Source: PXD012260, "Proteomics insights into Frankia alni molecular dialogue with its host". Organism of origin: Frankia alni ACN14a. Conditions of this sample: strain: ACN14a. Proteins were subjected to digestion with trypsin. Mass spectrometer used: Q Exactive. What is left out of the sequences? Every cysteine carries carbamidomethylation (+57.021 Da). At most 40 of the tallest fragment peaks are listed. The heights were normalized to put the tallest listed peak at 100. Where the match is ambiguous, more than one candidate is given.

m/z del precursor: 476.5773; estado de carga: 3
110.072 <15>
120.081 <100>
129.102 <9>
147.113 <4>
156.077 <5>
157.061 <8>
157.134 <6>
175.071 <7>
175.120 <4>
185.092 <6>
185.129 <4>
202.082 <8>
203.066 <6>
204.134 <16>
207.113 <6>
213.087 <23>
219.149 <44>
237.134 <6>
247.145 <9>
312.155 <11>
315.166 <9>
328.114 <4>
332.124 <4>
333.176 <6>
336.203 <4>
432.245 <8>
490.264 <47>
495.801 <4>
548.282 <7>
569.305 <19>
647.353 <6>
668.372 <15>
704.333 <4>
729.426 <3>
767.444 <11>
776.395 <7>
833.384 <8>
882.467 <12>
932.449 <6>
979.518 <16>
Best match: VFSDPDVVHVEGK
Confidence: 99%
Elemental formula: C64H98N16O21; Monoisotopic mass: 1426.7092 Da; Mass error: +0.6 ppm; Explained intensity: 84%; Protein: Ribosome-binding ATPase YchF (ychF, Q0RCR2); Location: 106-118; Measured neutral mass: 1426.710 Da; Order not fixed by the main ion series: V1-F2, S3-D4
Peak annotations:
  120.081 Imm-F
  490.264 y9^2+
  219.149 a2
  213.087 DP internal
  569.305 y5
  204.134 y2
  979.518 y9
  668.372 y6
  110.072 Imm-H
  882.467 y8
  767.444 y7
  312.155 PDV internal
  247.145 b2
  315.166 y3-H2O
  129.102 y1-H2O
  432.245 y4
  548.282 b10^2+
  175.071 SD-CO internal
  333.176 y3
  203.066 SD internal
  185.092 DP-CO internal
  237.134 VH internal
  647.353 PDVVHV internal
  147.113 y1
  328.114 DPD internal
  336.203 VVH internal